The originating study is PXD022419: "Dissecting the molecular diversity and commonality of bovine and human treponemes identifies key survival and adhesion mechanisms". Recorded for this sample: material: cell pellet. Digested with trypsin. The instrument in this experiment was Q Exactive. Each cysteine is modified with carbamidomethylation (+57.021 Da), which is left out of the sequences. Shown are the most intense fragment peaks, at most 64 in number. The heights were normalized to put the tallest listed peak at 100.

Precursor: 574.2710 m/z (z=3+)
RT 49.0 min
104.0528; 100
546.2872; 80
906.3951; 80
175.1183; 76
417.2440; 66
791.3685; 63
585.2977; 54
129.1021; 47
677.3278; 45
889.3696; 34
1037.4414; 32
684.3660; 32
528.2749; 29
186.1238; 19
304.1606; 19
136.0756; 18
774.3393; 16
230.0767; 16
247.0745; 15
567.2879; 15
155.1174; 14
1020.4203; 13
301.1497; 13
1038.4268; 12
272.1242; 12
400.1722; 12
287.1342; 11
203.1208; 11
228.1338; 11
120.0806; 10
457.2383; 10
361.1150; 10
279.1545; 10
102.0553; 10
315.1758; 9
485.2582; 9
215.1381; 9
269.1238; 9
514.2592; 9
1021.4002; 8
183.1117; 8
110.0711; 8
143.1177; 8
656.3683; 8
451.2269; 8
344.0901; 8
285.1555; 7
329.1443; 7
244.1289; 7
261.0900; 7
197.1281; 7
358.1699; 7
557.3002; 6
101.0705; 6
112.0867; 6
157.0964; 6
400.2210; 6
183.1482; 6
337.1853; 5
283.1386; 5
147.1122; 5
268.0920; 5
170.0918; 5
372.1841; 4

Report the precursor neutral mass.
Using (m/z − 1.00728) × 3, the mass is 1719.791 Da.

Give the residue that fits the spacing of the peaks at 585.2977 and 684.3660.
The match is valine (V): gap 99.0683, residue mass 99.0684.

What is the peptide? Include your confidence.
1. GKDGVGAVMDNMELER (confidence 99%)

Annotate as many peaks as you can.
E immonium (102.0553), M immonium (104.0528), R-NH3 immonium (112.0867), internal GV-CO (129.1021), internal GV (157.0964), y1 (175.1183), b2 (186.1238), internal VGA (228.1338), internal DN (230.0767), internal KD (244.1289), internal MD (247.0745), internal ME (261.0900), internal DGV (272.1242), b3-H2O (283.1386), internal GVGA (285.1555), y2-NH3 (287.1342), b3 (301.1497), y2 (304.1606), internal DGVG (329.1443), b4 (358.1699), internal MDN (361.1150), y3-NH3 (400.2210), y3 (417.2440), b5 (457.2383), b6 (514.2592), y4-H2O (528.2749), y4 (546.2872), a7 (557.3002), b7-H2O (567.2879), b7 (585.2977), a8 (656.3683), y5 (677.3278), b8 (684.3660), y6-NH3 (774.3393), y6 (791.3685), y7-NH3 (889.3696), y7 (906.3951), y8 (1037.4414)

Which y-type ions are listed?
y1, y2, y3, y4, y5, y6, y7 and y8.